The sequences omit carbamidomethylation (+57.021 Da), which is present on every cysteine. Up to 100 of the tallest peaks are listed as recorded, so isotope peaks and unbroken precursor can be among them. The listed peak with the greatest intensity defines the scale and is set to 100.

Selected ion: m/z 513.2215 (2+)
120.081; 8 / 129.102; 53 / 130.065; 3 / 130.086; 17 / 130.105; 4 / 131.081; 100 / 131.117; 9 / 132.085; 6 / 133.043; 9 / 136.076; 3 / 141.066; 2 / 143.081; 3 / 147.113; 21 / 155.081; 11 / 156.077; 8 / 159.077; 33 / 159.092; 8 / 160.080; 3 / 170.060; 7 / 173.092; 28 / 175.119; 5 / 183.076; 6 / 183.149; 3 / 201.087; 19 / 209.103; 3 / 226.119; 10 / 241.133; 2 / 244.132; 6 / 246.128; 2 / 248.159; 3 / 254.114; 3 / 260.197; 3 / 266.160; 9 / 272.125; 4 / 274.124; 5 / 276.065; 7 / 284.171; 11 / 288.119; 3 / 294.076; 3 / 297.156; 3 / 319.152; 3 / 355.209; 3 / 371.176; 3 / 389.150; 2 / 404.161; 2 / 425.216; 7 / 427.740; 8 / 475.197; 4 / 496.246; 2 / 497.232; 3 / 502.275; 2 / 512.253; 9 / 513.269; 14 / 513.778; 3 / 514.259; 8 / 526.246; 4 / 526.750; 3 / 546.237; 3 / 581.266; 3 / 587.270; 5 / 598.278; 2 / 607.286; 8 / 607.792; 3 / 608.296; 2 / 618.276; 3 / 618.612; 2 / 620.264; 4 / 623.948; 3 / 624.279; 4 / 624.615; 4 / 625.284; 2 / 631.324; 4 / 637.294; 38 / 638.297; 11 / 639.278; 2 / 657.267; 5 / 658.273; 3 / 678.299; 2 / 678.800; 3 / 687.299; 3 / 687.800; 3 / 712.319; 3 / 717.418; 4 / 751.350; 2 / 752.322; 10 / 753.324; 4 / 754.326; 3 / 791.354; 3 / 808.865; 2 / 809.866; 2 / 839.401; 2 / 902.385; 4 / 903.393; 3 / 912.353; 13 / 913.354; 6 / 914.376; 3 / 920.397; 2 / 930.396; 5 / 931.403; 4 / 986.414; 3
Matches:
- ICDPDYSR, 90%
Mods: only the fixed ones; Calculated monoisotopic mass: 1024.4284 Da; Bond coverage: 5 of 7; Stretches of unproven order: P4-D5, Y6-S7
Fragment ions:
133.04 imm(C(cam))
136.08 imm(Y)
175.12 y1
246.13 a2
274.12 b2
319.15 y5²⁺
389.15 b3
425.22 y3
620.26 y5-NH3
637.29 y5
638.30 y5+i
752.32 y6
753.32 y6+i
754.33 y6+2i
912.35 y7
913.35 y7+i

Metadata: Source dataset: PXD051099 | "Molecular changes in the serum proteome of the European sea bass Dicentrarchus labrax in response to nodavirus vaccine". Species of origin: Dicentrarchus labrax. Sample details: material: blood serum. Protein cleavage by trypsin. The instrument in this experiment was Orbitrap Exploris 480.